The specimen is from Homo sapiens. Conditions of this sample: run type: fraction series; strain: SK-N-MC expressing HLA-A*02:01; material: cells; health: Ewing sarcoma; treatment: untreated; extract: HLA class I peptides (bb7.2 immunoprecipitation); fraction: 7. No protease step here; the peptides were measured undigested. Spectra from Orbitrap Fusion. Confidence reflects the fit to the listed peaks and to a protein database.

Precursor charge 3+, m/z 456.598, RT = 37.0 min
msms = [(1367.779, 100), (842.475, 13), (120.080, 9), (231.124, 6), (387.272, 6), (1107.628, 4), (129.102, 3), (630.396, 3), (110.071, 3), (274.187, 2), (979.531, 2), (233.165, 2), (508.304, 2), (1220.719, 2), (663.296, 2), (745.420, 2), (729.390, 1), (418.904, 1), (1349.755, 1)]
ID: FLKHPDKDVRL
Reliability: very high
Modified residues: none | Theoretical neutral mass: 1366.7721 Da | Matched intensity: 89% | Bonds covered: 7 of 10 | Protein match: Sister chromatid cohesion protein PDS5 homolog B (PDS5B, Q9NTI5) | Position in protein: 68-78
Assigned peaks:
- 387.272: y3
- 630.396: y5
- 745.420: y6
- 842.475: y7
- 979.531: y8
- 1107.628: y9
- 1220.719: y10
- 508.304: b4-H2O
- 233.165: a2
- 1367.779: precursor
- 110.071: imm. H
- 120.080: imm. F